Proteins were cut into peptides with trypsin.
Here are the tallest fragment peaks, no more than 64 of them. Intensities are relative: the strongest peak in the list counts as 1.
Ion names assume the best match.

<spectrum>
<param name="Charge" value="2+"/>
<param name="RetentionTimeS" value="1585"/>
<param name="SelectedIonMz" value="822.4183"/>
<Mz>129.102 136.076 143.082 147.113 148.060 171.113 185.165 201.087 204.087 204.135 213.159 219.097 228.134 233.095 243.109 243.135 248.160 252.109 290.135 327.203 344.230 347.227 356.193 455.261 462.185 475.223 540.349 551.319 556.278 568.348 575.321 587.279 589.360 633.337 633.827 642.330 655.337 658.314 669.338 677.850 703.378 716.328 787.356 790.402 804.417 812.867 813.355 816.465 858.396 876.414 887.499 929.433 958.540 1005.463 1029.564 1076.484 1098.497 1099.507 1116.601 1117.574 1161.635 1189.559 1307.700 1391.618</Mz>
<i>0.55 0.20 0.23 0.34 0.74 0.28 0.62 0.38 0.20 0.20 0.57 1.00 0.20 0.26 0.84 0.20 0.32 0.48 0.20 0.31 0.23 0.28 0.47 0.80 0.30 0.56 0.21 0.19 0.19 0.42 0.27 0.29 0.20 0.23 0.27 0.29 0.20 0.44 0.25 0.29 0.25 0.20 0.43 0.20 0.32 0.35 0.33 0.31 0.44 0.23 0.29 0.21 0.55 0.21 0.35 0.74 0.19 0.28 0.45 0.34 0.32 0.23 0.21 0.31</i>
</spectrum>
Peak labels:
148.060,y1 +E
219.097,y2 +A
290.135,y3 +A
876.414,y9
1076.484,y11 +AE
1189.559,y12 +I
213.159,b2 +VL
327.203,b3 +N
455.261,b4 +Q
568.348,b5 +I
642.330,b12^2
677.850,b13^2 +A
201.087,y2-H2O
858.396,y9-H2O
551.319,b5-NH3
633.337,b12-H2O^2
633.827,b12-NH3^2
669.338,b13-NH3^2
185.165,a2
540.349,a5
356.193,internal-LNQ
Candidate sequences:
1) VLNQIAEKNGSEAAAE	almost certain
Modifications: none